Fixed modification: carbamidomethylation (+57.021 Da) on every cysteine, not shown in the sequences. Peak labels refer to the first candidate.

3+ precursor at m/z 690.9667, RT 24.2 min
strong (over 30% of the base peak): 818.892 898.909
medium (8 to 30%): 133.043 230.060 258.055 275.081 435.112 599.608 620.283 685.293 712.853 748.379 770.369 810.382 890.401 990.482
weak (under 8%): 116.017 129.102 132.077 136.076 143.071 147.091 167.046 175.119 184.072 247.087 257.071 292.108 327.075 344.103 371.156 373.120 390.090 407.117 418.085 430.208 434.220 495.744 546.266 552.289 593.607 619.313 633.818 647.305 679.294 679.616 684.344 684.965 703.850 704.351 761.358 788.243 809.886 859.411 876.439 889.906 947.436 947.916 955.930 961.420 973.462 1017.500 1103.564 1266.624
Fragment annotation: 175.119 (y1), 434.220 (y3), 620.283 (y5), 748.379 (y6), 876.439 (y7), 990.482 (y8), 495.744 (y8++), 1103.564 (y9), 552.289 (y9++), 1266.624 (y10), 633.818 (y10++), 684.344 (y11++), 712.853 (y12++), 770.369 (y13++), 818.892 (y14++), 546.266 (y14+++), 898.909 (y15++), 599.608 (y15+++), 955.930 (y16++), 275.081 (b2), 435.112 (b3), 859.411 (y7-NH3), 430.208 (y7-NH3++), 973.462 (y8-NH3), 703.850 (y12-H2O++), 761.358 (y13-H2O++), 809.886 (y14-H2O++), 810.382 (y14-NH3++), 889.906 (y15-H2O++), 890.401 (y15-NH3++), 257.071 (b2-H2O), 258.055 (b2-NH3), 418.085 (b3-NH3), 788.243 (b7-NH3), 133.043 (a1), 247.087 (a2), 407.117 (a3), 684.965 (parent-H2O+++), 685.293 (parent-NH3+++), 371.156 (int PDGT), 373.120 (int CPD), 647.305 (int PDGTYL), 136.076 (Imm-Y), 704.351 (y12-H2O++ iso1)
Best candidate: CNCPDGTYLNQKGECVR
ID confidence: 99%
Elemental formula: C82H131N27O30S3
Error: +3.2 ppm
Intensity explained: 87%
Bond coverage: 14 of 16
Protein: Mucin-6 (MUC6, Q6W4X9)
Residues whose order the peaks leave open: G13-E14, C15-V16

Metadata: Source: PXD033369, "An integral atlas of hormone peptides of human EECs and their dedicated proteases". Origin (species): Homo sapiens. Sample conditions: genotype: wild type. Digestion: none; peptides measured without protease treatment. The data come from Orbitrap Exploris 480.